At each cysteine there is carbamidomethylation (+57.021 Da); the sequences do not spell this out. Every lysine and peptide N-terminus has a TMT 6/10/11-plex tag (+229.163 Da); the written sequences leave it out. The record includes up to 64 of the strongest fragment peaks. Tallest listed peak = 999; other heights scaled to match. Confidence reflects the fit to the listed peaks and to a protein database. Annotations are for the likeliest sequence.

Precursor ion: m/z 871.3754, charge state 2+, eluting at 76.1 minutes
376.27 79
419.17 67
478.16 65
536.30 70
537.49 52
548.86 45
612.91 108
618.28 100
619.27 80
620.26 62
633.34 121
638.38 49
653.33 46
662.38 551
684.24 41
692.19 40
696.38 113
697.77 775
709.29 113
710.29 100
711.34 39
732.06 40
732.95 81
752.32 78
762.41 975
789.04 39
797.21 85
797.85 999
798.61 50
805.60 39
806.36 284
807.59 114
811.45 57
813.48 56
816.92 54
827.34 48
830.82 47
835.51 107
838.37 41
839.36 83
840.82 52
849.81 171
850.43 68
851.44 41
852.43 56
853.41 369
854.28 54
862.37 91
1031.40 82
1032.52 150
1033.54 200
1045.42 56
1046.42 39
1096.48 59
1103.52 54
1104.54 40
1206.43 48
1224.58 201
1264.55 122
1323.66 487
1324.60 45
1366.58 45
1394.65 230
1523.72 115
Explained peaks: 419.17 is y4; 852.43 is b5; 1096.48 is b7; 1224.58 is b8; 1323.66 is b9; 1394.65 is b10; 1523.72 is b11; 1206.43 is b8-H2O; 638.38 is a3; 1366.58 is a10; 862.37 is parent-H2O^2+; 1324.60 is b9 13C
Candidate sequences:
- FECGEDEQVAEAE - good
PTMs: only the fixed ones; Chemical formula: C69[13C]4H109N16[15N]O30S; Monoisotopic mass: 1740.7352 Da; Explained intensity: 17%; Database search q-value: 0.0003; Precursor neutral mass: 1740.736 Da

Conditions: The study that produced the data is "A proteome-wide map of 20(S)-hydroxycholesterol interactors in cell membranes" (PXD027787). Sample species: Mus musculus. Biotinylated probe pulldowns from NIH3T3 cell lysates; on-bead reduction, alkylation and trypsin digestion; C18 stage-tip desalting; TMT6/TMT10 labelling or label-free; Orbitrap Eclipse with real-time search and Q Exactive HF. Sample conditions: strain: NIH3T3; material: cell lysate; extract: biotinylated 20(S)-hydroxycholesterol probe pulldown; method: TMT6plex labelling, real-time search. Proteolytic enzyme: trypsin. MS2 fragmentation method: CID. Expect fragment mass errors of up to 0.5 m/z.